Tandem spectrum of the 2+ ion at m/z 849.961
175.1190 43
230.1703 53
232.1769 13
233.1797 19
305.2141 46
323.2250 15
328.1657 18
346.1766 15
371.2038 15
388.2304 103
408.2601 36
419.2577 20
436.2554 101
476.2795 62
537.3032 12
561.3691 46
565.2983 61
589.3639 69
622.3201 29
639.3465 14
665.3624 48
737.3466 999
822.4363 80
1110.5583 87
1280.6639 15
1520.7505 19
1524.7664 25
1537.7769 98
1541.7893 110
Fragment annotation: y1 175.1190, tag ion 305.2141, int. PFT-H2O 328.1657, int. PFT 346.1766, y3-NH3 371.2038, y3 388.2304, b1 419.2577, b2 476.2795, a3 561.3691, b3 589.3639, y9 1110.5583, y11 1280.6639
Candidate: [TMTpro]-NGIPFTVYDNVR, probability 0.90
Modifications: a TMTpro tag on the N-terminus | Chemical formula: C71[13C]7H120N18[15N]2O22 | Monoisotopic mass: 1697.9062 Da | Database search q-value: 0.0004 | From protein: Hydroxyacid-oxoacid transhydrogenase, mitochondrial (ADHFE1, Q8IWW8)

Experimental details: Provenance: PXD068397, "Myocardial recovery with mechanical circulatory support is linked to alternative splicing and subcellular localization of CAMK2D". The specimen is from Homo sapiens. The digestion used trypsin. MS used: Q Exactive HF-X. Where isotope peaks gave a fragment's charge, it was converted to its singly charged m/z.